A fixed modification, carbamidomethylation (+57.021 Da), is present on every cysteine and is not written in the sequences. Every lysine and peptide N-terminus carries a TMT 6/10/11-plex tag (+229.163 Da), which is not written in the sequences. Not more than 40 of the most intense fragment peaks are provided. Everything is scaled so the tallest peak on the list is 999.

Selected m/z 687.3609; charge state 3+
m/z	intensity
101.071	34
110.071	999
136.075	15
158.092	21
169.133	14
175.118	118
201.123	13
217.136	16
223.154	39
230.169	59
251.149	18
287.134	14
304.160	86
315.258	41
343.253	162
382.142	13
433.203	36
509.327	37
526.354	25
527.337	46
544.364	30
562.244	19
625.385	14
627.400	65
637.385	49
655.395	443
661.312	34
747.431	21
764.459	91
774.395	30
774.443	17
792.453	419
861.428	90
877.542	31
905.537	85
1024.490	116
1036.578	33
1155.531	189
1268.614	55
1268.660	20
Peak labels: 175.118 -> y1 +R | 304.160 -> y2 +E | 433.203 -> y3 +E | 562.244 -> y4 +E | 661.312 -> y5 +V | 774.395 -> y6 +L | 861.428 -> y7 +S | 1024.490 -> y8 +Y | 1155.531 -> y9 +M | 1268.614 -> y10 +I | 343.253 -> b1 +I | 527.337 -> b3 +PS | 655.395 -> b4 +Q | 792.453 -> b5 +H | 905.537 -> b6 +I | 1036.578 -> b7 +M | 158.092 -> y1-17 | 287.134 -> y2-17 | 509.327 -> b3-18 | 637.385 -> b4-18 | 774.443 -> b5-18 | 1268.660 -> b9-18 | 315.258 -> a1 | 627.400 -> a4 | 764.459 -> a5 | 877.542 -> a6 | 201.123 -> int(SL) | 223.154 -> int(HI-28) | 251.149 -> int(HI) | 382.142 -> int(MYS) | 101.071 -> imm(Q) | 110.071 -> imm(H) | 136.075 -> imm(Y) | 230.169 -> intact tag
Leading candidate: IPSQHIMYSLVEEER [almost certain, 99%]
Modified residues: only the fixed ones
Formula: C88[13C]4H147N22[15N]O28S
Mass error: -0.1 ppm
Intensity explained: 97%
Cleavages seen: 13 of 14
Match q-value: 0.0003
Source protein: C2 domain-containing protein (NEMVEDRAFT_v1g86315, A7RLZ1)

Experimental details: Organism: Nematostella vectensis. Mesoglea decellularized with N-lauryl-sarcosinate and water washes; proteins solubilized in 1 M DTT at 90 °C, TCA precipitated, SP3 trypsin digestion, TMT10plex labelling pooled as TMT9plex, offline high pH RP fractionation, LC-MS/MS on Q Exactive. Proteolysis: trypsin. The instrument was Q Exactive.